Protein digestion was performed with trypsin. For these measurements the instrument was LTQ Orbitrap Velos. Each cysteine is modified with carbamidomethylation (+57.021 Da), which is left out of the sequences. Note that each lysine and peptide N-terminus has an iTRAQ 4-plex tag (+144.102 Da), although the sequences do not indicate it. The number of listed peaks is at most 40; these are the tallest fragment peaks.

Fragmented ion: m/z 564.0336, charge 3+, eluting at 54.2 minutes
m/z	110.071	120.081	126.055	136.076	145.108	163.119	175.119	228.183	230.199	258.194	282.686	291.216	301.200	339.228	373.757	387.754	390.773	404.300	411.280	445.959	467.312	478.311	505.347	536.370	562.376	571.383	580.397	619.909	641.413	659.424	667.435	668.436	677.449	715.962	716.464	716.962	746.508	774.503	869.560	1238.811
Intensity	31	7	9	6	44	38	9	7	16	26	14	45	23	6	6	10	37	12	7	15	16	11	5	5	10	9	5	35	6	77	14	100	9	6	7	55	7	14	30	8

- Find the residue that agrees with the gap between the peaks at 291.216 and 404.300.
  Subtraction gives 113.084, which matches the residue mass of leucine or isoleucine (L/I) (113.084).

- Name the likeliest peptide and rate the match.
  LPPPKPLPGTLK (fairly high)

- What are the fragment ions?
  145.108 [cleaved tag], 230.199 [a1], 258.194 [b1], 291.216 [y1], 404.300 [y2], 411.280 [b5^2], 445.959 [y10^3], 467.312 [int. PPK], 478.311 [y11^3], 505.347 [y3], 571.383 [y8^2], 580.397 [int. PKPL], 619.909 [y9^2], 641.413 [y5-18], 659.424 [y5], 668.436 [y10^2], 677.449 [int. PPKPL], 716.962 [y11^2], 774.503 [int. PPPKPL], 869.560 [y7], 1238.811 [y9]